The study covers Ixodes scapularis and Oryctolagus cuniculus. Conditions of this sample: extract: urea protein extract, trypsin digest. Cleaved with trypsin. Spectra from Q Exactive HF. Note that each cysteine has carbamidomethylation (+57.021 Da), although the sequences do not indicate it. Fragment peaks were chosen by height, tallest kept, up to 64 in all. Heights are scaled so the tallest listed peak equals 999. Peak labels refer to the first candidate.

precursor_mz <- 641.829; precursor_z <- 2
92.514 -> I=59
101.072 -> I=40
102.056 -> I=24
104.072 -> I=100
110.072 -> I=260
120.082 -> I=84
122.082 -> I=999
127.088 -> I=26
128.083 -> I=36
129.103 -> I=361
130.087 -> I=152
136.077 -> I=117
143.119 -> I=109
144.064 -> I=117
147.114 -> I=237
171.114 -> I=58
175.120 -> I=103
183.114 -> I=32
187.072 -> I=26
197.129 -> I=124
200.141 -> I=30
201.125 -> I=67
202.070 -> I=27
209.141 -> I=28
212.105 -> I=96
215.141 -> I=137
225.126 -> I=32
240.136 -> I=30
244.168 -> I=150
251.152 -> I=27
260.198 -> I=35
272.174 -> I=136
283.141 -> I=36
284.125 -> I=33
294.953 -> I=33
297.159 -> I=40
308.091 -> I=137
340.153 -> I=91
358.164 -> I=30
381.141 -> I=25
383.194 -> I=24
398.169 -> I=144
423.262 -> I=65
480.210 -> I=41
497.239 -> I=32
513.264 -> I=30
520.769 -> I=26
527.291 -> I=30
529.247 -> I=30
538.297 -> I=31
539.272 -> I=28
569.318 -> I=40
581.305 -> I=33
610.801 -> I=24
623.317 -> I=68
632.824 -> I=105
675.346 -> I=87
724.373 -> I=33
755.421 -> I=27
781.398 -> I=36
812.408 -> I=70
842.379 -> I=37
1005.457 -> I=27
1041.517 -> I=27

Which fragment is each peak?
y1 +K at 147.114, y2 +I at 260.198, y3 +Y at 423.262, y4 +D at 538.297, y5 +H at 675.346, y6 +H at 812.408, y8^2 +DI at 520.769, b3 +EID at 358.164, y1-H2O at 129.103, y1-NH3 at 130.087, b2-H2O at 225.126, b3-H2O at 340.153, b7-H2O at 842.379, b8-H2O at 1005.457, a1 at 102.056, a2 at 215.141, precursor-H2O^2 at 632.824, internal-HDYI at 529.247, Imm-H at 110.072, Imm-Y at 136.077

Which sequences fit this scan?
EIDIHHDYIK 99%

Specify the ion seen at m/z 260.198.
Peak m/z 260.198 -> y2: the last 2 residues (IK), charge 1+.

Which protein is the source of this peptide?
Putative vitellogenin-b (A0A4D5RKK6, Ixodes scapularis), residues 9 to 18; the same sequence is also encoded elsewhere (other genes: 2).